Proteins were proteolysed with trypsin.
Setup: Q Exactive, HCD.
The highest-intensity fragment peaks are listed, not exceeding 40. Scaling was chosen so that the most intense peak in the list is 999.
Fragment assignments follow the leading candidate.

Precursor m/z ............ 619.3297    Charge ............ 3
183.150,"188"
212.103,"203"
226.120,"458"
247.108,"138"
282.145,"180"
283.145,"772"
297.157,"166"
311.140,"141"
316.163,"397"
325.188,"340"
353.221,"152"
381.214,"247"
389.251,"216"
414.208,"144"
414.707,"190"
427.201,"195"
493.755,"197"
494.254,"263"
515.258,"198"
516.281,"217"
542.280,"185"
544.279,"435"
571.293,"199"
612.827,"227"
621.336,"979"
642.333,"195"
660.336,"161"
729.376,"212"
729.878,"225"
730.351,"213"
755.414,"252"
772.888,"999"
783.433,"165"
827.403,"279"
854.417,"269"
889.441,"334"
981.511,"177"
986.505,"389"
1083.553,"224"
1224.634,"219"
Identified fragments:
y(7) 889.44
y(8) 986.51
y(8)²⁺ 493.76
y(9) 1083.55
y(9)²⁺ 542.28
b(3) 297.16
b(6) 660.34
b(7)-H2O 755.41
Peptide call: APQVYTIPPPK[+58.0055]EQMAK
Est. probability: 35%
Observed mass: 1854.967 Da